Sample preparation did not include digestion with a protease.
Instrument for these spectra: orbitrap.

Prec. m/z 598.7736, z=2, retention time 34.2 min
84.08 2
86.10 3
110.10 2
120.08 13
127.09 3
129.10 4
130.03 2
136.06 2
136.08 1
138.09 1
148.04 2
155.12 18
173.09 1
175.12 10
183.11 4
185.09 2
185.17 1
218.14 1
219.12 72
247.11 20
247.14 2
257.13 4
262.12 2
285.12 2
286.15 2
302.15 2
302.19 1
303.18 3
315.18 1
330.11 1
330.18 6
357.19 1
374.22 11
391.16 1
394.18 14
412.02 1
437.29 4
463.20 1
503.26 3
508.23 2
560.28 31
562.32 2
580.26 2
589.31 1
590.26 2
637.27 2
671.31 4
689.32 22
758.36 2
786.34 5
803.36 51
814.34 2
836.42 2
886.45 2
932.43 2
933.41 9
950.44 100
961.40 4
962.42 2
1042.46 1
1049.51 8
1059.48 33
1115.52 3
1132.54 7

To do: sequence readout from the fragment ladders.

The precursor m/z of 598.7736 at charge 2+ translates to a neutral mass of 1195.533 Da.

The y series goes from the C-terminus, and its starting value is water plus a proton (19.018):
y1 175.12: +156.10 = R
y2 303.18: +128.06 = Q
y3 374.22: +71.04 = A
y4 503.26: +129.04 = E
y5 560.28: +57.02 = G
y6 689.32: +129.04 = E
y7 803.36: +114.04 = N
y8 950.44: +147.08 = F
y9 1049.51: +99.07 = V
From the last y ion to the whole peptide (MH+): 147.03 = M(+15.99)

Starting from a proton (1.007), the b series reads from the N-terminus:
b2 247.11: +246.10 = possibly M(+15.99) + V
b3 394.18: +147.07 = F
b4 508.23: +114.05 = N
b5 637.27: +129.04 = E

Match: M[Oxidation]VFNEGEAQR, calculated mass 1195.529 Da.

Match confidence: 99%
Ions assigned:
- Imm-F, 120.08
- y(1), 175.12
- b(2)-CH4SO, 183.11
- a(2), 219.12
- b(2), 247.11
- internal FN, 262.12
- y(2)-NH3, 286.15
- y(2), 303.18
- b(3)-CH4SO, 330.18
- y(3)-NH3, 357.19
- y(3), 374.22
- internal FNE, 391.16
- b(3), 394.18
- y(4), 503.26
- b(4), 508.23
- y(5), 560.28
- p-NH3²⁺, 590.26
- b(5), 637.27
- y(6)-H2O, 671.31
- y(6), 689.32
- y(7)-NH3, 786.34
- y(7), 803.36
- y(8)-H2O, 932.43
- y(8)-NH3, 933.41
- y(8), 950.44
- y(9), 1049.51